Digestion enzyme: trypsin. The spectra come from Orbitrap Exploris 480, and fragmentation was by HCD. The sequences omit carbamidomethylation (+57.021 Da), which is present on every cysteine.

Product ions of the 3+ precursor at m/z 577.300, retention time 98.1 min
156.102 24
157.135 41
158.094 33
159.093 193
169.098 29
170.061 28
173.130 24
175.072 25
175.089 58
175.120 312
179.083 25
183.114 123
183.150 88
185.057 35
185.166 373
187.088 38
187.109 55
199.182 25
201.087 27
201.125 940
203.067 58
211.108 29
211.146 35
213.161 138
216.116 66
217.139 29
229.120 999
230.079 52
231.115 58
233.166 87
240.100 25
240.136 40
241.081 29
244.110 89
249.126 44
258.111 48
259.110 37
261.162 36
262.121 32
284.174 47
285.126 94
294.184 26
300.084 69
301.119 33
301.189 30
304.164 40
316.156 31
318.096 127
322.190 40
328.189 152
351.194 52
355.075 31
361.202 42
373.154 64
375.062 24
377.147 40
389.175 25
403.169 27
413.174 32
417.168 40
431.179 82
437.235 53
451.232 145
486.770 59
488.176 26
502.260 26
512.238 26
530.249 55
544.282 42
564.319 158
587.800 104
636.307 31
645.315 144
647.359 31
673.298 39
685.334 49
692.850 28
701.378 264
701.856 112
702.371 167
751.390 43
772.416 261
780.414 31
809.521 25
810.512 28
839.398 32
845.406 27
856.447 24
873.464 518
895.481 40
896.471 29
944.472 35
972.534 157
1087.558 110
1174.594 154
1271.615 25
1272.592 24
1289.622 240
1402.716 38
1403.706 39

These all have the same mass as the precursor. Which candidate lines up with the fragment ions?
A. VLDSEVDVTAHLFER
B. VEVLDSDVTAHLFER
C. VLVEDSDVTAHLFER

It is B, VEVLDSDVTAHLFER. Matching the b and y ions to the spectrum gives 17 for A, 22 for B and 18 for C.

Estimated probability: 99%
Fragment annotation:
- 158.094: y1-NH3
- 175.072: DS-CO internal
- 175.120: y1
- 185.057: DS-H2O internal
- 185.166: VL-CO internal
- 201.125: a2
- 203.067: DS internal
- 211.108: b2-H2O
- 213.161: VL internal
- 229.120: b2
- 233.166: LF-CO internal
- 261.162: LF internal
- 300.084: DSD-H2O internal
- 304.164: y2
- 318.096: DSD internal
- 322.190: AHL internal
- 328.189: b3
- 351.194: y5++
- 417.168: DSDV internal
- 431.179: LDSD internal
- 437.235: y7++
- 451.232: y3
- 486.770: y8++
- 544.282: y9++
- 564.319: y4
- 587.800: y10++
- 636.307: y11-H2O++
- 645.315: y11++
- 692.850: y12-H2O++
- 701.378: y5
- 701.856: y12++
- 751.390: y13++
- 772.416: y6
- 873.464: y7
- 972.534: y8
- 1087.558: y9
- 1174.594: y10
- 1271.615: y11-H2O
- 1272.592: y11-NH3
- 1289.622: y11
- 1402.716: y12